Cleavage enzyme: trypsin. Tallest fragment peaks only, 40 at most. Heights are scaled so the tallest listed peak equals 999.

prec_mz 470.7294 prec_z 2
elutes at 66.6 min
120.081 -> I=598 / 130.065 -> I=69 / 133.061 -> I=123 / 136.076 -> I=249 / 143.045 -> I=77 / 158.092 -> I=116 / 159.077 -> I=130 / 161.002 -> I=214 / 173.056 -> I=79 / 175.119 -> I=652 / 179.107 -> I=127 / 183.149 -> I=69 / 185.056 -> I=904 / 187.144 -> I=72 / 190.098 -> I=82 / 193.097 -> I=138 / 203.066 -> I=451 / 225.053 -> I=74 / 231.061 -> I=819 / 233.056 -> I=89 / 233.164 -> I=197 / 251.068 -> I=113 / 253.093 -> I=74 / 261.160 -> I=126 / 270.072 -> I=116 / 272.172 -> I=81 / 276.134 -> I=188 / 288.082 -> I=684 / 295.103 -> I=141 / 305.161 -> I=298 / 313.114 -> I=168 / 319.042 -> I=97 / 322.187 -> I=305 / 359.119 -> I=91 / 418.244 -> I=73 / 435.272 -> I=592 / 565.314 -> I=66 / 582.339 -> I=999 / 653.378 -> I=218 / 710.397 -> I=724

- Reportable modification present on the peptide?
  Modifications to report: none.

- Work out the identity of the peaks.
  {"imm(F)": 120.081, "y1-NH3": 158.092, "int. DG": 173.056, "y1": 175.119, "a2": 203.066, "b2": 231.061, "int. FL-CO": 233.164, "int. FL": 261.160, "b3-H2O": 270.072, "int. GAF": 276.134, "b3": 288.082, "y2-NH3": 305.161, "y2": 322.187, "b4": 359.119, "y3-NH3": 418.244, "y3": 435.272, "y4-NH3": 565.314, "y4": 582.339, "y5": 653.378, "y6": 710.397}

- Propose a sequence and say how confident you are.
  1) DDGAFLFR | high

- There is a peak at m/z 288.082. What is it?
  m/z 288.082 is due to b3, that is, the first 3 residues (DDG), charge 1+.

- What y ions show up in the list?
  y1, y2, y3, y4, y5 and y6.

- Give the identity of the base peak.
  Peak at m/z 582.339, assigned y4: the last 4 residues (FLFR), charge 1+.